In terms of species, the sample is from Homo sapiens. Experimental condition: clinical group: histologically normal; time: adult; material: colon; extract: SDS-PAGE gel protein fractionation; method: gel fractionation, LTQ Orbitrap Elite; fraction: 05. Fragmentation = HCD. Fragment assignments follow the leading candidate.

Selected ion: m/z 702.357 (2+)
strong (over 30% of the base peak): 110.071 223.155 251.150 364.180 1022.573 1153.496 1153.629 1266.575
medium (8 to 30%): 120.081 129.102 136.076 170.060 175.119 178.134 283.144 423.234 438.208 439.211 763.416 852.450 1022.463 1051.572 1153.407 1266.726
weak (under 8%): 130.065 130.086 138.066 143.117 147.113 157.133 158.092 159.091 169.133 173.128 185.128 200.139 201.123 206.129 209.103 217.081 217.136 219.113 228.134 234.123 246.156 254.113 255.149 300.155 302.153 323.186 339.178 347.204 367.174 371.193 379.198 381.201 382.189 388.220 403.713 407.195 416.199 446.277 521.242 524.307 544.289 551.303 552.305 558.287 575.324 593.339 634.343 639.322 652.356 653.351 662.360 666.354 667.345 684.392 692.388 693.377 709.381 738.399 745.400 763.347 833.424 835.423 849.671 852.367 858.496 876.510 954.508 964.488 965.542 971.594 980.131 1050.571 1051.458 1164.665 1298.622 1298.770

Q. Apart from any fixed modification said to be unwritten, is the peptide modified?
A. Negative.

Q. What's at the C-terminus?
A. Arginine, symbol R.

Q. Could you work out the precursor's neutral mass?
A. 1402.699 Da, from (m/z − 1.00728) × 2.

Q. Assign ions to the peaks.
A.
y1 +R: 175.12
y3 +FT: 423.23
b2 +HL: 251.15
b3 +M: 382.19
b4 +G: 439.21
y1-NH3: 158.09
b3-H2O: 364.18
a2: 223.16
internal-LMG: 302.15
internal-MGIN: 416.20
imm(H): 110.07
imm(F): 120.08

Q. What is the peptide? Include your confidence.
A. {"HLMGINVTDFTR": 0.99}